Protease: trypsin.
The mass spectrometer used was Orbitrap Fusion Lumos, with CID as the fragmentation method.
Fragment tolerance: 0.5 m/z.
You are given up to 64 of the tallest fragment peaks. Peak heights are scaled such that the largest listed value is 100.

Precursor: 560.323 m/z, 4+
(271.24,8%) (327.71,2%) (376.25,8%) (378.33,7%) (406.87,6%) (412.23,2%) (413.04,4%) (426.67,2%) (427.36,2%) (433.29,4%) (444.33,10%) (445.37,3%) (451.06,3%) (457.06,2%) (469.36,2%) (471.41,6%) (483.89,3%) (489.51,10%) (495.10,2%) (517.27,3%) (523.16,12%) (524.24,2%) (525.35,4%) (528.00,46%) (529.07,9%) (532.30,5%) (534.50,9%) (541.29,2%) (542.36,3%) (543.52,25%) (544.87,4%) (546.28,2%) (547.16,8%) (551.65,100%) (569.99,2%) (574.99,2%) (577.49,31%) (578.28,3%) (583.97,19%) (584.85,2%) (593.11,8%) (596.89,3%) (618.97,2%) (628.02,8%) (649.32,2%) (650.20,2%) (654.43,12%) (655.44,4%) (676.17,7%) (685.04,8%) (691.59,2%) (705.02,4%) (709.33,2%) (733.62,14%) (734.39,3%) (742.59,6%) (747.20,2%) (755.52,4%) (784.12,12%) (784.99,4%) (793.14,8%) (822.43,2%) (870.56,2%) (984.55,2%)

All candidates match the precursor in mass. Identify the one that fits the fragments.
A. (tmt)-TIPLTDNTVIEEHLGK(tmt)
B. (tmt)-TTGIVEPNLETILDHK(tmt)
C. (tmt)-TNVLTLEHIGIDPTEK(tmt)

(tmt)-TIPLTDNTVIEEHLGK(tmt) (A). Matched b and y ion counts: 21 for A, 8 for B and 7 for C.

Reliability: 0.99
Peaks accounted for:
271.24 → b3(2+)
376.25 → y1
406.87 → y5(2+)
433.29 → y2
444.33 → b2
445.37 → b2 iso1
471.41 → y6(2+)
523.16 → y12-18(3+) or b3-18
528.00 → y7(2+)
534.50 → b8-18(2+)
543.52 → b8(2+)
546.28 → y3
577.49 → y8(2+)
583.97 → b9-18(2+)
593.11 → b9(2+)
628.02 → y9(2+)
654.43 → b4
655.44 → b4 iso1
685.04 → y10(2+)
733.62 → y11-18(2+)
742.59 → y11(2+)
755.52 → b5
784.12 → y12-18(2+)
793.14 → y12(2+)